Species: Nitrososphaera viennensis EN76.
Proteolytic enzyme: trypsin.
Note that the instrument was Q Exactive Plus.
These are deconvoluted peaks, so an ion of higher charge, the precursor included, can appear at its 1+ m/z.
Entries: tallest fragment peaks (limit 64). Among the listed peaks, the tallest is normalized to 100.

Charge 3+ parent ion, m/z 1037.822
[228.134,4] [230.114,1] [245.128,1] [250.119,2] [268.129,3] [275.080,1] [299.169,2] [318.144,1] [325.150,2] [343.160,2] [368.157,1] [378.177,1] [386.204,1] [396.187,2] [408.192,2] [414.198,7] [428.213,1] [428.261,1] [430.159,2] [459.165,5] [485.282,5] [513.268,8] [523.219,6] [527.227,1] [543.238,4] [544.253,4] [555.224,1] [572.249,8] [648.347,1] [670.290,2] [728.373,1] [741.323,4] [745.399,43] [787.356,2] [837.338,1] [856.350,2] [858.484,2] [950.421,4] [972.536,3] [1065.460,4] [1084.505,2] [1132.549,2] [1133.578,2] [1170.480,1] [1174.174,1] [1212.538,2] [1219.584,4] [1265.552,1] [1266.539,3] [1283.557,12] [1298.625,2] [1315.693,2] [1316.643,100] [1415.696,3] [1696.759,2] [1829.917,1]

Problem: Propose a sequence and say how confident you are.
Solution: {"INAEDPFYDFAPSTGAVPSC[+57.0215]NIPYGPGVR": "almost certain"}

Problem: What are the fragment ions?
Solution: 228.134 b2 | 230.114 int(TGA) | 245.128 int(PF) | 275.080 int(C[+57.0215]N) | 299.169 b3 | 318.144 int(PYG) | 343.160 int(PSTG) | 408.192 int(PFY) | 414.198 int(PSTGA) | 428.213 b4 | 428.261 y4 | 430.159 int(NAED) | 459.165 int(PSC[+57.0215]N) | 485.282 y5 | 513.268 int(PSTGAV) | 523.219 int(DPFY) | 543.238 b5 | 572.249 int(PSC[+57.0215]NI) | 648.347 y6 | 670.290 int(PFYDF) | 728.373 y7-NH3 | 741.323 int(PFYDFA) | 745.399 y7 | 787.356 b7 | 858.484 y8 | 950.421 b8 | 972.536 y9 | 1065.460 b9 | 1132.549 y10 | 1212.538 b10 | 1219.584 y11 | 1265.552 b11-H2O | 1266.539 b11-NH3 | 1283.557 b11 | 1298.625 y12-H2O | 1316.643 y12 | 1415.696 y13 | 1696.759 b16